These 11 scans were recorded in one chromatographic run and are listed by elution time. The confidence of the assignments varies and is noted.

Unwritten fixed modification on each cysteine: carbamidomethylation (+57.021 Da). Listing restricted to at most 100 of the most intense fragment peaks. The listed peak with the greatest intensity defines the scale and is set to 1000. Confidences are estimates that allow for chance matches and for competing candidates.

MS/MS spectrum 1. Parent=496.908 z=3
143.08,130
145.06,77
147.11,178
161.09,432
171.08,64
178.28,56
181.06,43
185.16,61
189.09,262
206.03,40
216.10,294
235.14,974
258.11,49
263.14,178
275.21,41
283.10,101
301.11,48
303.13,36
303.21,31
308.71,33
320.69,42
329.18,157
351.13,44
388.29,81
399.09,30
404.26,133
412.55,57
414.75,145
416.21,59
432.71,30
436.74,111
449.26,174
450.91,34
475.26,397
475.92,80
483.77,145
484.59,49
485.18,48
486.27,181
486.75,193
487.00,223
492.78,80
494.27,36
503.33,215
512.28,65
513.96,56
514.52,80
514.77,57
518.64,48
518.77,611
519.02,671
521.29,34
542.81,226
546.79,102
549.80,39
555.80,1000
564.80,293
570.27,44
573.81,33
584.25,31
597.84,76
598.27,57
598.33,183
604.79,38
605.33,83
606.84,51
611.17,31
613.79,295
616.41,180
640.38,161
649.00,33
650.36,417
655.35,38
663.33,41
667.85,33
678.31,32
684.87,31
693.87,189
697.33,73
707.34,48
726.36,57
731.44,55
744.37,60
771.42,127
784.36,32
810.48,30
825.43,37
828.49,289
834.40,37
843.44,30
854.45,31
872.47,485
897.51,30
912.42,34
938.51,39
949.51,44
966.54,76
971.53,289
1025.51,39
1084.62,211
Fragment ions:
147.11	y1
235.14	a2
263.14	b2
303.21	y2
308.71	y5++
399.09	SGSS(ph) internal
404.26	y3
414.75	y7++
449.26	y8-H3PO4++
492.78	y9-H3PO4++
503.33	y4
521.29	y10-H3PO4++
564.80	y11-H3PO4++
570.27	y10++
604.79	y11-H2O++
613.79	y11++
616.41	y5
663.33	y12++
731.44	y6
810.48	y7-H2O
828.49	y7
897.51	y8-H3PO4
Assignment: YVSGSS(ph)PDLVTRK [very likely]

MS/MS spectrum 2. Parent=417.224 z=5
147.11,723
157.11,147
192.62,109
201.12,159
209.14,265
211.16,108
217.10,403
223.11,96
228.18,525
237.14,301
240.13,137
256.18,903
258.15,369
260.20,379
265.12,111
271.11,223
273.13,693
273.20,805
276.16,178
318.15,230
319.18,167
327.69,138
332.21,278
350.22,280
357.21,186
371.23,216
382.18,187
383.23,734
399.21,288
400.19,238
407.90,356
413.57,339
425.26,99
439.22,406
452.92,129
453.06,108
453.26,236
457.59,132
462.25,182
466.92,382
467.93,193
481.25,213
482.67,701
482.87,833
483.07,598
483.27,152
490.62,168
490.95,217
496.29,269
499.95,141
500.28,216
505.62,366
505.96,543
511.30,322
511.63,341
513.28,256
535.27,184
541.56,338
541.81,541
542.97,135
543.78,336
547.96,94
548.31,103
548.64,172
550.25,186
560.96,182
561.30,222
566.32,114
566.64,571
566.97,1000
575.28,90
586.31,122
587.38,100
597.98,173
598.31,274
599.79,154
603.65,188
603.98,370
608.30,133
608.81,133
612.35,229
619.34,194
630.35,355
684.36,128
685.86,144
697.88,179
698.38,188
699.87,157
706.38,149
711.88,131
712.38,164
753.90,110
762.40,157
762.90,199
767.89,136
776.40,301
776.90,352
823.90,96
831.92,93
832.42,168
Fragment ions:
147.11	y1
209.14	a2
237.14	b2
260.20	y2
332.21	b3-H2O
350.22	b3
371.23	y3
466.92	b11+++
513.28	b4
586.31	b9++
608.30	b15+++
612.35	b5
684.36	y6
699.87	b11++
776.40	y13-H2O++
776.90	y13-NH3++
Assignment: HVLYVEHRHLNPDTE(-h2o)LK [long shot]; else HVLYVEHRHLNPDT(-h2o)ELK [long shot]; else HVLYVEHRHLNPD(-h2o)TELK [long shot]
Localization is not certain.

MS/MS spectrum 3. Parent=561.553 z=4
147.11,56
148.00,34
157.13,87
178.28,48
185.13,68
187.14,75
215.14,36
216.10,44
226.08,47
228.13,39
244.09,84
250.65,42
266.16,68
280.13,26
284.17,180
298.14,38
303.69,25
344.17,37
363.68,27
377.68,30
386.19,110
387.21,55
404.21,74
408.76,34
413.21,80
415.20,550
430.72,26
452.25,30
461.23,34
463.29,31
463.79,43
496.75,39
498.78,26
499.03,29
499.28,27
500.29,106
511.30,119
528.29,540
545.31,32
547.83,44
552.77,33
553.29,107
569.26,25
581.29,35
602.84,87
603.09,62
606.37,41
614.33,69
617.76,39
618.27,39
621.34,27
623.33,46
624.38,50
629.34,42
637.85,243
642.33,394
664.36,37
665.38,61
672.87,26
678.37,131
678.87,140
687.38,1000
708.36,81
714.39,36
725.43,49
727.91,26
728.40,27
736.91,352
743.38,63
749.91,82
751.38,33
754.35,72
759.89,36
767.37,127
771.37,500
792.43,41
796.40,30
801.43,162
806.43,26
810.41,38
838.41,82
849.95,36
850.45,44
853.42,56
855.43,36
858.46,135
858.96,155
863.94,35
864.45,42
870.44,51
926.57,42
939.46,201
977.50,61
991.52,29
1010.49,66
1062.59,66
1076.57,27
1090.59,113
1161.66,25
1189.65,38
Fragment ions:
147.11	y1
157.13	AI-CO internal
185.13	AI internal
187.14	TI-CO internal
215.14	TI internal
216.10	NE-CO internal
226.08	NE-H2O internal
228.13	IN internal
244.09	NE internal
266.16	y2-H2O
284.17	y2
344.17	b3
377.68	b7-NH3++
386.19	b7++
387.21	a4
415.20	b4
500.29	a5
511.30	y4
528.29	b5
624.38	y5
629.34	y10-NH3++
637.85	y10++
642.33	b6
678.37	y11-H2O++
678.87	y11-NH3++
687.38	y11++
725.43	y6
727.91	y12-H2O++
728.40	y12-NH3++
736.91	y12++
743.38	a7
751.38	b13-NH3++
754.35	b7-NH3
759.89	b13++
771.37	b7
792.43	y13-H2O++
801.43	y13++
810.41	b14++
849.95	y14-NH3++
850.45	y14-NH3++ 13C
853.42	b8-NH3
858.46	y14++
858.96	y14++ 13C
870.44	b8
Assignment: (carb)-GRSAINEVVTREYTINIHK [likely]

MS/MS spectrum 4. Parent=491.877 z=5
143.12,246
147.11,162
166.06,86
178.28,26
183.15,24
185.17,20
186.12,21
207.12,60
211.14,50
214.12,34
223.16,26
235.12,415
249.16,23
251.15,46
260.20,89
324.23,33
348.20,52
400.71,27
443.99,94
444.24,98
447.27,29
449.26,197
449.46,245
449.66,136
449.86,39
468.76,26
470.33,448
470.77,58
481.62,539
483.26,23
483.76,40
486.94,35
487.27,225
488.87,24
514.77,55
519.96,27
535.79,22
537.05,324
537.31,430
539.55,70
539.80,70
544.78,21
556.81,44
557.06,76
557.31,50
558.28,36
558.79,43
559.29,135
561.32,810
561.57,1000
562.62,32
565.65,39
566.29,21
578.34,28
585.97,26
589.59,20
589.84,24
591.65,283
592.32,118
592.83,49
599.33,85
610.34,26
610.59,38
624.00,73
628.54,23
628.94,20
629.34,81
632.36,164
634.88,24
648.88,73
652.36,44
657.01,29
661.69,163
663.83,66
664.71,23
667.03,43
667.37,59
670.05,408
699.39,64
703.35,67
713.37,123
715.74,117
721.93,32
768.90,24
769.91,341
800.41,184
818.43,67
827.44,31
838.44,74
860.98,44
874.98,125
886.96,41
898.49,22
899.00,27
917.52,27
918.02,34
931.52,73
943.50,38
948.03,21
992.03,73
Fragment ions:
147.11	y1
186.12	a2
214.12	b2
260.20	y2
324.23	PLI internal
348.20	IPH internal
447.27	PHLV internal
449.26	y19^5
449.46	y19^5 13C
449.66	y19^5 13C2
449.86	y19^5 13C3
470.33	y4
481.62	y12+++
519.96	y13+++
561.32	b5
565.65	y14+++
599.33	y15+++
632.36	y16+++
670.05	y17+++
715.74	y18+++
721.93	y12++
898.49	b8
948.03	y16++
Assignment: (carb)-GIPHLVTHDARTIRYPDPLIK [likely]

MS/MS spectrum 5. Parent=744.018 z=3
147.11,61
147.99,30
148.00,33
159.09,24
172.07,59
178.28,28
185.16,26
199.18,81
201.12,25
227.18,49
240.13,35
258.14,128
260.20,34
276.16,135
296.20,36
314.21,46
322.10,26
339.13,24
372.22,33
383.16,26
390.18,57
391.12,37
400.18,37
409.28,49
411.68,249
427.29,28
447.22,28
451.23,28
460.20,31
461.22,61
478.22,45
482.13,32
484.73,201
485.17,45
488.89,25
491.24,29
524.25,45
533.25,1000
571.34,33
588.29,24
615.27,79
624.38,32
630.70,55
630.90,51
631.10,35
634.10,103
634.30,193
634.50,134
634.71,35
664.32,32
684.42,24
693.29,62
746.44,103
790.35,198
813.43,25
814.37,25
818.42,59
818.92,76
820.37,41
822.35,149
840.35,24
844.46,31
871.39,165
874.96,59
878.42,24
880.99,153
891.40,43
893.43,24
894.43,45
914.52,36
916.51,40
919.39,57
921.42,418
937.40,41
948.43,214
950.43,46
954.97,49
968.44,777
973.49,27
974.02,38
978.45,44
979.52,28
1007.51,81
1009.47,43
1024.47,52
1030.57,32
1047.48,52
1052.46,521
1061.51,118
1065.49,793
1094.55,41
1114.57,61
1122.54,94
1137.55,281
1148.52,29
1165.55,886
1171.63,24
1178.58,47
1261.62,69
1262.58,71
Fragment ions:
147.11	y1
258.14	y2-H2O
276.16	y2
322.10	b2
411.68	b6++
451.23	PPGAQ internal
460.20	y4-H2O
461.22	b7++
478.22	y4
482.13	b3
484.73	y9++
491.24	PGAQH internal
524.25	y10-H2O++
533.25	y10++
588.29	PPGAQH internal
615.27	y5
814.37	y7
818.42	y15++
818.92	y15++ 13C
822.35	b6
871.39	y8
874.96	y16++
893.43	a7
921.42	b7
950.43	y9-H2O
954.97	y17++
968.44	y9
1024.47	a8
1047.48	y10-H2O
1052.46	b8
1065.49	y10
1137.55	a9
1148.52	b9-NH3
1165.55	b9
1178.58	y11
Assignment: (carb)-DYCIARVMLPPGAQHSDEK [very likely]

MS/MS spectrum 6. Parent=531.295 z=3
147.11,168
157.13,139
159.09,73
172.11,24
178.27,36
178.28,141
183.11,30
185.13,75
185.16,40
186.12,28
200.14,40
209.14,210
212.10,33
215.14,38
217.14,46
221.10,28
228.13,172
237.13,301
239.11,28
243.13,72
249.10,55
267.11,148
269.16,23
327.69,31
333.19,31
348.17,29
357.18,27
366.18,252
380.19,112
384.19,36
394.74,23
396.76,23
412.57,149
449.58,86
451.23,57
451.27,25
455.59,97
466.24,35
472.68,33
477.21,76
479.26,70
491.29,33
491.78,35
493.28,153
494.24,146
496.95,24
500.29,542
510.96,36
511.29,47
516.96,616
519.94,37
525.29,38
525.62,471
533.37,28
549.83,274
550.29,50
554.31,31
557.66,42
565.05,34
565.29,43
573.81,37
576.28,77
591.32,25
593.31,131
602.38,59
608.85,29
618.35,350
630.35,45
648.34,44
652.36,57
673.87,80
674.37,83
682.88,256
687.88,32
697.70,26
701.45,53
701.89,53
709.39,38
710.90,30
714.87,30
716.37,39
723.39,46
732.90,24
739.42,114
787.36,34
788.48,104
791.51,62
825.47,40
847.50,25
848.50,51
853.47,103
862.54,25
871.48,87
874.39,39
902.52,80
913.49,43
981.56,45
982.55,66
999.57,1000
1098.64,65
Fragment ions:
147.11	y1
159.09	imm. W
200.14	a2
209.14	HV-CO internal
212.10	PN internal
215.14	LE-CO internal
228.13	b2
237.13	HV internal
239.11	EH-CO internal
243.13	LE internal
249.10	EH-H2O internal
267.11	EH internal
333.19	y2
348.17	EHV-H2O internal
357.18	b3
366.18	EHV internal
380.19	LEH internal
394.74	y6++
412.57	y10+++
455.59	y11+++
466.24	a4
479.26	LEHV internal
491.29	y8-H2O++
491.78	y8-NH3++
493.28	y12+++
494.24	b4
500.29	y8++
525.29	precursor-H2O+++
525.62	precursor-NH3+++
549.83	y9++
554.31	PNSVR internal
565.29	b10-NH3++
573.81	b10++
593.31	b5
602.38	y4
618.35	y10++
630.35	b11++
673.87	y11-H2O++
674.37	y11-H2O++ 13C
682.88	y11++
701.45	y5
714.87	b12-NH3++
723.39	b12++
739.42	y12++
788.48	y6
902.52	y7
981.56	y8-H2O
982.55	y8-NH3
999.57	y8
1098.64	y9
Assignment: (carb)-ALEHVPNSVRLWK [likely]

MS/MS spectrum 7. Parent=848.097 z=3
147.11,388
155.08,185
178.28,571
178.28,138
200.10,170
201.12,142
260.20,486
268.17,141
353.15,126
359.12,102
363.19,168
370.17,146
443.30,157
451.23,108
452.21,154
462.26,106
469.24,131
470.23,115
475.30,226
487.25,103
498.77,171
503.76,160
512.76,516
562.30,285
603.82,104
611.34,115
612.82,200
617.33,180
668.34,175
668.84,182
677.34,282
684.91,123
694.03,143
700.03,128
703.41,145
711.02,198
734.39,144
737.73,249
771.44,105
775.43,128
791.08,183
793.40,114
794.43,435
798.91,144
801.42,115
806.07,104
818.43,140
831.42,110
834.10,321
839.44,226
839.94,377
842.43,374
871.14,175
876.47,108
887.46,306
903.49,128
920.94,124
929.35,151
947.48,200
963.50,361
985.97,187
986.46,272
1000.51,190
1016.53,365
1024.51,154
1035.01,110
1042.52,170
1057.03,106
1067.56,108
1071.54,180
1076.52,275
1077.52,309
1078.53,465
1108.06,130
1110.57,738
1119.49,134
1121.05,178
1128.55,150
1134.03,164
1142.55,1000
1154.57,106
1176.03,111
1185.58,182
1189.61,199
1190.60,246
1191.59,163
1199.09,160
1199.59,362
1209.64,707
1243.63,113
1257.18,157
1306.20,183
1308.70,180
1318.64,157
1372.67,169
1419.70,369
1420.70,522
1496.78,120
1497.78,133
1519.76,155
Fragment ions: no ion series assigned
Assignment: no reliable match

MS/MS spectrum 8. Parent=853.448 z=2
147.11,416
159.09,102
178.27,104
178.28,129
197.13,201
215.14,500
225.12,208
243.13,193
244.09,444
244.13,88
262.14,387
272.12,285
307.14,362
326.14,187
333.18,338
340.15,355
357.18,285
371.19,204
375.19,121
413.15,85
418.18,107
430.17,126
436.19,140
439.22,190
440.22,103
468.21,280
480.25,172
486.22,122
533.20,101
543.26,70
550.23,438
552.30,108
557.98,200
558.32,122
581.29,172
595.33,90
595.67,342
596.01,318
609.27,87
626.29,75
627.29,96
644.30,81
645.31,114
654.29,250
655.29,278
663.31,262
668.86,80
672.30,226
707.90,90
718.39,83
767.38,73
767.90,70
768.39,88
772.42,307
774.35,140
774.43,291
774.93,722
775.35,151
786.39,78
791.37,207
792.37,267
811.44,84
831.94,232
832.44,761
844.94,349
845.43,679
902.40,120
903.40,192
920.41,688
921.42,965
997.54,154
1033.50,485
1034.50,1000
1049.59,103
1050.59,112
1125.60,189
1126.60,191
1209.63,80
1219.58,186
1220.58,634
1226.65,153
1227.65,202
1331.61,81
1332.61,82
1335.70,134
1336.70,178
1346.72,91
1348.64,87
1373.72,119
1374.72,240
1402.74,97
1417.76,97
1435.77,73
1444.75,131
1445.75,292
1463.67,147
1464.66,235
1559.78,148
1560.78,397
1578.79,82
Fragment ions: no ion series assigned
Assignment: no confident match

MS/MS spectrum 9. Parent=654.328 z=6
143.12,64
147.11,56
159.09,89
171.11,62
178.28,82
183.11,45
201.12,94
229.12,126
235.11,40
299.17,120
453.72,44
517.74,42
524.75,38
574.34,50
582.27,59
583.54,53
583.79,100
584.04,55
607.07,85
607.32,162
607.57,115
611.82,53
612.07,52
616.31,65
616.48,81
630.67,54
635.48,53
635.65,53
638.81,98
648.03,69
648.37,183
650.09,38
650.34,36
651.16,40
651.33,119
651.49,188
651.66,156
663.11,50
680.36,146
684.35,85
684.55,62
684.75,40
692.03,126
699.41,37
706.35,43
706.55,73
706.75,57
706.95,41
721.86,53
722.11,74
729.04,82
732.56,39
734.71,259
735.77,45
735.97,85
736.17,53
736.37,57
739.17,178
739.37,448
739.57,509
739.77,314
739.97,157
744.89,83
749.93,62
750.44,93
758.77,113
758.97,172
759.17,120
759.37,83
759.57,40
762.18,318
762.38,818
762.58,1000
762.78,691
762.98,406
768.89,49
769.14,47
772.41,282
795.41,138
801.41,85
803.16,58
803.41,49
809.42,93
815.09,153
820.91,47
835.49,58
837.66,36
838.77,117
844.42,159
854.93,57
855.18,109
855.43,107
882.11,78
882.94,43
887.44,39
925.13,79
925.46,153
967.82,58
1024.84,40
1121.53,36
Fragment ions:
147.11	y1
159.09	imm. W
201.12	a2
229.12	b2
453.72	b8++
574.34	y4
638.81	b11++
651.16	precursor-H2O^6
651.33	precursor-NH3^6
651.49	precursor-NH3^6 13C
651.66	precursor-NH3^6 13C2
680.36	y11++
736.37	y12-NH3++
739.37	b19+++
744.89	y12++
795.41	y13++
801.41	y20+++
844.42	y21+++
882.11	y22+++
925.13	y23+++
925.46	y23+++ 13C
967.82	y24+++
Assignment: IDFQHAHGLQELEFIRGHSDTEAARLCVDQWLK isolated at M+1 [very likely]

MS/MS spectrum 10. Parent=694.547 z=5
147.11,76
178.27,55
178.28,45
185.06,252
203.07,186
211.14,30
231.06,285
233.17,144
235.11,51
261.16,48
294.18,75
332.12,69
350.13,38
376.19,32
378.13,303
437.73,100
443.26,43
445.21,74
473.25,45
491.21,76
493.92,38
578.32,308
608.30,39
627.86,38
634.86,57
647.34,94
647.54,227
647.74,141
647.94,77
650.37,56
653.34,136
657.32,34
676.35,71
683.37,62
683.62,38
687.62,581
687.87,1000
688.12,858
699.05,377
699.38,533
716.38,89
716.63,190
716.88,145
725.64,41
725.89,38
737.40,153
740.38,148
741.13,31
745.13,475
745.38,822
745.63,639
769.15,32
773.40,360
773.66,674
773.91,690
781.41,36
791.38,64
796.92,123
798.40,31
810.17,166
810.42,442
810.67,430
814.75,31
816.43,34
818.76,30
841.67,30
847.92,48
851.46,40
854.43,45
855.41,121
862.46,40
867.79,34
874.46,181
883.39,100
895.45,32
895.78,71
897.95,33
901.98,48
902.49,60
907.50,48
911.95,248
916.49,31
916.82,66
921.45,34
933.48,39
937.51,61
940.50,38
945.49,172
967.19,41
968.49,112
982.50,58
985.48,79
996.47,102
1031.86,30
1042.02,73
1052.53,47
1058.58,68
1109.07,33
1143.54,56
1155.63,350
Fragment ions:
147.11	y1
203.07	a2
231.06	b2
294.18	y2
350.13	a3
376.19	DFL internal
378.13	b3
437.73	y7++
473.25	y8++
491.21	b4
578.32	y10++
634.86	y11++
650.37	y5
653.34	PGLRND internal
699.38	y18+++
737.40	y6
874.46	y7
916.82	y24+++
945.49	y8
1058.58	y9
1155.63	y10
Assignment: DDFLDDPGLRNDTR(cit)NMPVQLPLAHSGWLFK [long shot]; else DDFLDDPGLR(cit)NDTRNMPVQLPLAHSGWLFK [long shot]; else DDFLDDPGLRNDTRNMPVQ(deam)LPLAHSGWLFK [long shot]; else DDFLDDPGLRNDTRN(deam)MPVQLPLAHSGWLFK [long shot]
Localization is not certain.

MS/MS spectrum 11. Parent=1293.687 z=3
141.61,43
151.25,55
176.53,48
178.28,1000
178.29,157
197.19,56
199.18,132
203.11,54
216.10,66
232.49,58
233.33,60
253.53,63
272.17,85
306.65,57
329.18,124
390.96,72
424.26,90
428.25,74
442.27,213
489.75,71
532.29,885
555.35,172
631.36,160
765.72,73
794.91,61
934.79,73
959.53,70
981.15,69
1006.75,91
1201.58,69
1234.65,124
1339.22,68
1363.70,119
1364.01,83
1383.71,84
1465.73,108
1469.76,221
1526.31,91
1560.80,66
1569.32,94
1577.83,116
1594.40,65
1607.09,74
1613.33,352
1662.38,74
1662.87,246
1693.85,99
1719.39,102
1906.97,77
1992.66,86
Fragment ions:
199.18	a2
216.10	SQ internal
272.17	y2
329.18	ISQ internal
424.26	b4-H2O
428.25	SQIV internal
442.27	b4
532.29	y4
555.35	b5
631.36	y5
959.53	y8
1234.65	y10
1363.70	y11
1383.71	y24++
1469.76	y26++
1526.31	y27++
1560.80	y13-NH3
1577.83	y13
1613.33	y29++
1662.87	y30++
1719.39	y31++
1906.97	y16
Assignment: LISQIVSSITASLRFDGALN(deam)VDLTEFQTNLVPYPR [toss-up]

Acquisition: Species listed for the study: Homo sapiens and Mus musculus. PAC digest on HILIC beads (KingFisher) with trypsin; nanoLC on 25 cm Aurora C18 column, 70 min gradient; Orbitrap Fusion Lumos, DIA mode (45 windows). Experimental condition: genotype: JMJD5 catalytically dead mutant. Protease for the digest: trypsin. Data were collected with HCD fragmentation on Orbitrap Fusion Lumos.